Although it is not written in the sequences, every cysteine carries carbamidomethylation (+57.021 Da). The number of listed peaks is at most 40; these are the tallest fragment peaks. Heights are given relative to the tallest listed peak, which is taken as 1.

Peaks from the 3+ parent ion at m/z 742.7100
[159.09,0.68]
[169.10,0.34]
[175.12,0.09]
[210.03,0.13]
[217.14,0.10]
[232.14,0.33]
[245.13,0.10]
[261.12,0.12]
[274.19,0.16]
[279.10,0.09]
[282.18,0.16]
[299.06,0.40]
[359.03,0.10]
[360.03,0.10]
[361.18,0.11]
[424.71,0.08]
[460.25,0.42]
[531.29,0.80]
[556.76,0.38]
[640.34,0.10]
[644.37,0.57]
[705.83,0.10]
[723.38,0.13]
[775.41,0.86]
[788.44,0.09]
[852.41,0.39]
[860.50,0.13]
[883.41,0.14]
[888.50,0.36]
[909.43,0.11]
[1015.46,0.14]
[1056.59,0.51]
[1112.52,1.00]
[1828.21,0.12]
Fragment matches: y1 175.12 | y2 232.14 | y3 361.18 | y4 460.25 | y5 531.29 | y6 644.37 | y7 775.41 | y8 888.50 | y10 1056.59 | internal AP 169.10 | internal IM-CO 217.14 | internal IM 245.13 | internal PY 261.12 | internal YD 279.10 | internal PAI 282.18
Call: FKFPYDSDVAPAIMLAVEGR (confidence 0.90)
Modifications: none
Theoretical neutral mass: 2225.1191 Da
Precursor error: -4.9 ppm
Explained intensity: 52%
Cleavages seen: 9 of 19
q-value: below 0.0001
Protein: Tudor domain-containing protein (ekl-1, Q19731)

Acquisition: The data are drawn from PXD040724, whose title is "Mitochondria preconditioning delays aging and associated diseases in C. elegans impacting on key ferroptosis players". Taxon: Caenorhabditis elegans. Conditions of this sample: material: whole worms; extract: tryptic digest of worm lysate. Proteolytic enzyme: trypsin. Which instrument? Q Exactive.